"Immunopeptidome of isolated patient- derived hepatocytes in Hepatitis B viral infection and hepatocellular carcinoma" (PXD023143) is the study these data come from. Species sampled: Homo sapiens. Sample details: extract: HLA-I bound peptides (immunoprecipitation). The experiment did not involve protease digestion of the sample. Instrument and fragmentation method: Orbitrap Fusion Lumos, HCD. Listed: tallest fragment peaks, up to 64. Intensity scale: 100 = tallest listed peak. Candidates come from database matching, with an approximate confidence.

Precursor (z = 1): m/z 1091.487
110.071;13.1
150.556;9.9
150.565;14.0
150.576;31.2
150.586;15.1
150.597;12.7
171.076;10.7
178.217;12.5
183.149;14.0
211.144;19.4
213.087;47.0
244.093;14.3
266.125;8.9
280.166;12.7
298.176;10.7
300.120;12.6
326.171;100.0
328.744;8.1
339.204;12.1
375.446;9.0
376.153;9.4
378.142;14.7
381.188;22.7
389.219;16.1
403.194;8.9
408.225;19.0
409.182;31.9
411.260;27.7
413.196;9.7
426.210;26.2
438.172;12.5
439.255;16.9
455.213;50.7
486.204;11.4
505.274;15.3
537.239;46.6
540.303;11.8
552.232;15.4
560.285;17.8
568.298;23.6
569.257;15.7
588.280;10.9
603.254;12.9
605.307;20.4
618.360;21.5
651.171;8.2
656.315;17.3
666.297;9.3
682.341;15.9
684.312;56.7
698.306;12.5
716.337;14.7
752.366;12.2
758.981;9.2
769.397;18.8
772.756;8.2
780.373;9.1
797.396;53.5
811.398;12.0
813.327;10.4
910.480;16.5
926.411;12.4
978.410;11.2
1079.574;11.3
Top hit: LPDIENEDF
Probability correct: 98%
Modifications: none | Molecular formula: C48H70N10O19 | Theoretical neutral mass: 1090.4819 Da | Matched intensity: 22% | Observed mass: 1090.480 Da | Residues whose order the peaks leave open: E7-D8
Ions assigned:
110.071;13.1 (?)
150.556;9.9 (?)
150.565;14.0 (?)
150.576;31.2 (?)
150.586;15.1 (?)
150.597;12.7 (?)
171.076;10.7 (?)
178.217;12.5 (?)
183.149;14.0 (a2)
211.144;19.4 (b2)
213.087;47.0 (?)
244.093;14.3 (?)
266.125;8.9 (?)
280.166;12.7 (?)
298.176;10.7 (a3)
300.120;12.6 (?)
326.171;100.0 (b3)
328.744;8.1 (?)
339.204;12.1 (?)
375.446;9.0 (?)
376.153;9.4 (?)
378.142;14.7 (?)
381.188;22.7 (?)
389.219;16.1 (?)
403.194;8.9 (?)
408.225;19.0 (?)
409.182;31.9 (?)
411.260;27.7 (a4)
413.196;9.7 (?)
426.210;26.2 (?)
438.172;12.5 (?)
439.255;16.9 (b4)
455.213;50.7 (?)
486.204;11.4 (?)
505.274;15.3 (?)
537.239;46.6 (?)
540.303;11.8 (a5)
552.232;15.4 (?)
560.285;17.8 (?)
568.298;23.6 (b5)
569.257;15.7 (?)
588.280;10.9 (?)
603.254;12.9 (?)
605.307;20.4 (?)
618.360;21.5 (?)
651.171;8.2 (?)
656.315;17.3 (?)
666.297;9.3 (?)
682.341;15.9 (b6)
684.312;56.7 (?)
698.306;12.5 (?)
716.337;14.7 (?)
752.366;12.2 (?)
758.981;9.2 (?)
769.397;18.8 (?)
772.756;8.2 (?)
780.373;9.1 (?)
797.396;53.5 (?)
811.398;12.0 (?)
813.327;10.4 (?)
910.480;16.5 (?)
926.411;12.4 (b8)
978.410;11.2 (y8)
1079.574;11.3 (?)